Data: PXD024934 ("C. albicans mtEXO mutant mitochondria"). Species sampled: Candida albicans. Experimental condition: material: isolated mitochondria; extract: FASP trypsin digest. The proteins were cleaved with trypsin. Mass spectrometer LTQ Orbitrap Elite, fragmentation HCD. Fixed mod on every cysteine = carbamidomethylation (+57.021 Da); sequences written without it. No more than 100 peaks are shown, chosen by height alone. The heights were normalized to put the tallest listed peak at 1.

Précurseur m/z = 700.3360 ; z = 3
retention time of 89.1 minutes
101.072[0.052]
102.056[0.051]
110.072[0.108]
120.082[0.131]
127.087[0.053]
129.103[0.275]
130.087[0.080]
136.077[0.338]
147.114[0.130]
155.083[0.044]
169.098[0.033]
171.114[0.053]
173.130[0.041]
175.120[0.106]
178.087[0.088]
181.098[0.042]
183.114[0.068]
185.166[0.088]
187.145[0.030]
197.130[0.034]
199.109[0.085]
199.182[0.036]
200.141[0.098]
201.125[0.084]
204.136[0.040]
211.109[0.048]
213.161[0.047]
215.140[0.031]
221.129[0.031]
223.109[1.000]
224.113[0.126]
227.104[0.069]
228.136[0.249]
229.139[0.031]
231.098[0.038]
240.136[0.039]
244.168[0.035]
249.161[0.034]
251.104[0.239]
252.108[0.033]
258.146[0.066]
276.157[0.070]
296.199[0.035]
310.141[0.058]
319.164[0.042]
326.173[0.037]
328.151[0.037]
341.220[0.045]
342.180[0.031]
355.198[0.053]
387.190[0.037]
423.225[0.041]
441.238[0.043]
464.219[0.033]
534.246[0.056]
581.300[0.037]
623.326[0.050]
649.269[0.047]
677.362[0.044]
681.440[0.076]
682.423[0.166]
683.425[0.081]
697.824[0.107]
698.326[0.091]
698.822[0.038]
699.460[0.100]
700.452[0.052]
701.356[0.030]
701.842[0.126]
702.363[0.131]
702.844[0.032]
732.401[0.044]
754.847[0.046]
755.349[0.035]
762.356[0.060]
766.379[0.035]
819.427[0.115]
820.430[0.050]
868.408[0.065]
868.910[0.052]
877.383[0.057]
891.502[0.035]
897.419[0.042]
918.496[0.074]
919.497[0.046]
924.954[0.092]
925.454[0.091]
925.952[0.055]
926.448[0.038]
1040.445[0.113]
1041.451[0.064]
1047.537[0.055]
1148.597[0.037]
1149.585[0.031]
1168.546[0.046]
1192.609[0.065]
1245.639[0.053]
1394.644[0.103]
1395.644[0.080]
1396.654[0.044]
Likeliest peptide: SYLNLNPEKYDLDEEEK (confidence 99%)
PTMs: none | Intensity explained: 50% | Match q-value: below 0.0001 | From protein: DNA-directed RNA polymerase (RPO41, A0A1D8PCA4) | Position in protein: 80-96 | Species: Candida albicans | Order not fixed by the main ion series: S1-Y2, N4-L5, P7-E8
Fragment matches: 223.109 (a2); 136.077 (immonium Y); 129.103 (y1-H2O); 251.104 (b2); 147.114 (y1); 224.113 (a2 13C); 1040.445 (y8); 697.824 (y11^2+); 1394.644 (y11); 924.954 (y15^2+); 698.326 (y11^2+ 13C); 925.454 (y15^2+ 13C); 1395.644 (y11 13C); 130.087 (y1-NH3); 276.157 (y2); 258.146 (y2-H2O); 868.408 (y14^2+); 1041.451 (y8 13C); 762.356 (y6); 877.383 (y7); 534.246 (y4); 925.952 (y15^2+ 13C2); 355.198 (int PEK); 868.910 (y14^2+ 13C); 102.056 (immonium E); 649.269 (y5); 754.847 (y12^2+); 1168.546 (y9); 341.220 (int LNL); 1396.654 (y11 13C2); 926.448 (y15^2+ 13C3); 698.822 (y11^2+ 13C2); 387.190 (y3-H2O); 755.349 (y12^2+ 13C); 252.108 (b2 13C); 342.180 (int NLN)